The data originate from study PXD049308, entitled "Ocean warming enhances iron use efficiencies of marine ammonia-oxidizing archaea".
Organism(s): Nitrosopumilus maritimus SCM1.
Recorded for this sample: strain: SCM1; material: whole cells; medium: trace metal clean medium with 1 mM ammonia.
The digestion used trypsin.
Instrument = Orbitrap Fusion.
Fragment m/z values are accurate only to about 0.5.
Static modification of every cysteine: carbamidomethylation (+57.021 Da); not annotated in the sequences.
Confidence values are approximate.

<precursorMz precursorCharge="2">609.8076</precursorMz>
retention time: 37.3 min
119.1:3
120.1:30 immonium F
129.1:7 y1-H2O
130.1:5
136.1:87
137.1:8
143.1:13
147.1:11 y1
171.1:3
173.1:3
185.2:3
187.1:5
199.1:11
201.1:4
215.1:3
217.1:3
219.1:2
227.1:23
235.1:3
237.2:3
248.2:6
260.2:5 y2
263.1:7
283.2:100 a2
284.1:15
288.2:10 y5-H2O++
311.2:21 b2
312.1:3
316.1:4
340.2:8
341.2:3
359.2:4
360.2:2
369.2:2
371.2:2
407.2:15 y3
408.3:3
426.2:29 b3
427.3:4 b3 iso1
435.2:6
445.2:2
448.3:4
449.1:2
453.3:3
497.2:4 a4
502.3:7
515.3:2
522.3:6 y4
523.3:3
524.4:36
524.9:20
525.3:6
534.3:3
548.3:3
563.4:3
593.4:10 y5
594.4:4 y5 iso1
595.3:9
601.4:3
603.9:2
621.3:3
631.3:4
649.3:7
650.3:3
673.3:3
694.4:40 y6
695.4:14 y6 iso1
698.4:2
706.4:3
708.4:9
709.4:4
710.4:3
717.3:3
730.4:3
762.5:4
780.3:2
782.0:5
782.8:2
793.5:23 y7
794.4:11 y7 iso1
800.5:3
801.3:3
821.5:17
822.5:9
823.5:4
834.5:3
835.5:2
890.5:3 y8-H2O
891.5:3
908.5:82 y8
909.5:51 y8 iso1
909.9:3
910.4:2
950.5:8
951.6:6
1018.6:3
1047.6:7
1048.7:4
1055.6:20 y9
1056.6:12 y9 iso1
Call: YFDVTADFIK
Est. probability: 99%
Formula: C59H83N11O17
Calculated monoisotopic mass: 1217.5968 Da
Explained intensity: 51%
Bond coverage: 9 of 9
Protein match: Uncharacterized protein (Nmar_0478, A9A188)
Protein's organism: Nitrosopumilus maritimus
Order not shown by the fragments: none